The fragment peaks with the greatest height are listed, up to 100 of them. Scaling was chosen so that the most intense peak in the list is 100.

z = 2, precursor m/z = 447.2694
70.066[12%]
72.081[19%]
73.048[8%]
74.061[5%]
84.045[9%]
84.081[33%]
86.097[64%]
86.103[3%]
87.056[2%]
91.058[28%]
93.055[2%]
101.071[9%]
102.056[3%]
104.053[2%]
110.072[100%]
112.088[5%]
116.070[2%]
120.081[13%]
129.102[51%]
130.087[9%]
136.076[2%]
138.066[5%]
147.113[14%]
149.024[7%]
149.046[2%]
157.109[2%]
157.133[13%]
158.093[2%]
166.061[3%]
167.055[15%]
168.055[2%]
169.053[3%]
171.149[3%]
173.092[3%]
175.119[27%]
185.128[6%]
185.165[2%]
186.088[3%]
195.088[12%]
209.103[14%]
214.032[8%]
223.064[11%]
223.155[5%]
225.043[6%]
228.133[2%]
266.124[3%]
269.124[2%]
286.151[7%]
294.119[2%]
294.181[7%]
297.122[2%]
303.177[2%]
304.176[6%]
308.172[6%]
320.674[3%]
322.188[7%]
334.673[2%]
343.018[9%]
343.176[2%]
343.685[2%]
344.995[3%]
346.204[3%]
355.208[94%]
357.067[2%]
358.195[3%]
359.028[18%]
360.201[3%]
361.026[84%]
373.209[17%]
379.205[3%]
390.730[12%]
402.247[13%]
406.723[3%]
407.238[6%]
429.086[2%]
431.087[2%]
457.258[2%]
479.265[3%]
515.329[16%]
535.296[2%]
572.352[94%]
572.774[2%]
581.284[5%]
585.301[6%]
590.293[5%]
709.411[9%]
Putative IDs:
1) ALHGLNIR 95%
Molecular formula: C39H68N14O10; Precursor mass error: -0.0 ppm; Matched intensity: 47%; Cleavages seen: 5 of 7; Neutral mass: 892.524 Da; Residues whose order the peaks leave open: A1-L2, N6-I7
Fragment annotation:
imm(L/I) 86.097
imm(N) 87.056
imm(H) 110.072
imm(R-NH3) 112.088
y1-H2O 157.109
a2 157.133
y1-NH3 158.093
y1 175.119
b2 185.128
internal-HG 195.088
internal-LN 228.133
b3-H2O 304.176
internal-LHG 308.172
b3 322.188
y6^2+ 355.208
b4 379.205
y3 402.247
y4 515.329
y5 572.352
y6 709.411

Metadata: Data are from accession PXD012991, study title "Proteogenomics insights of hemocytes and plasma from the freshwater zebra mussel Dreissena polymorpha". Biological source: Dreissena polymorpha. Digest: trypsin. Instrument: Q Exactive.